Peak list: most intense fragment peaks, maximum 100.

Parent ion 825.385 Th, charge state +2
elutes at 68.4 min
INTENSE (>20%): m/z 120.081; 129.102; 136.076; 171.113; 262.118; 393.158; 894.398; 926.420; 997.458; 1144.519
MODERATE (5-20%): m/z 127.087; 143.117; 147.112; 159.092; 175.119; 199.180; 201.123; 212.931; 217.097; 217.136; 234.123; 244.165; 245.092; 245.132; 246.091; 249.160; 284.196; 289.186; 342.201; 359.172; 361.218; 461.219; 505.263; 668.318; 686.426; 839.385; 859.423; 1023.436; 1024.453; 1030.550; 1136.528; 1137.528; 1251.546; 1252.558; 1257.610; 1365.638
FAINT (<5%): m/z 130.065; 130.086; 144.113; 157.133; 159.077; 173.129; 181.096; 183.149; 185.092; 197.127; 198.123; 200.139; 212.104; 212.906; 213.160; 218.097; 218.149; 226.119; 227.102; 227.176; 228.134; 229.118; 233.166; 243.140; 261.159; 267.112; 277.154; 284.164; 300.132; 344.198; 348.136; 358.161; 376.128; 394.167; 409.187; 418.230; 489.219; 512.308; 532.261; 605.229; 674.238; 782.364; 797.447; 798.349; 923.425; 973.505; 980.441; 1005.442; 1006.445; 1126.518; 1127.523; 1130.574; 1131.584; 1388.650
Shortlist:
1) FNMLFASGNYSEAAK | 99%
Modifications: none; Matched intensity: 55%; Bonds covered: 13 of 14; Source protein: Clathrin heavy chain linker core motif domain-containing protein (DPMN_010658, A0A9D4N2N6); Taxon: Dreissena polymorpha
Assignments: 262.118 b2 | 120.081 immonium F | 1144.519 y11 | 393.158 b3 | 997.458 y10 | 926.420 y9 | 129.102 y1-H2O | 136.076 immonium Y | 839.385 y8 | 505.263 y5 | 245.092 b2-NH3 | 1257.610 y12 | 147.112 y1 | 201.123 y2-NH3 | 359.172 NML internal | 289.186 y3 | 245.132 ML internal | 668.318 y6 | 234.123 a2 | 217.136 ML-CO internal | 246.091 NM internal | 376.128 b3-NH3 | 418.230 y4 | 782.364 y7 | 261.159 LF internal | 130.086 y1-NH3 | 200.139 y2-H2O | 218.097 NM-CO internal | 233.166 LF-CO internal | 218.149 y2 | 1127.523 y11-H2O isotope | 489.219 b4-NH3 | 1126.518 y11-H2O | 1388.650 y13 | 159.077 AS internal

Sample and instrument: Sample source (organism): Dreissena polymorpha. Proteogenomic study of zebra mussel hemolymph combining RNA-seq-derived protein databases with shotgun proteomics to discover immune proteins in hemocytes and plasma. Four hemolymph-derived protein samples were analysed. Enzyme used for proteolysis: trypsin. Spectra were acquired on Q Exactive.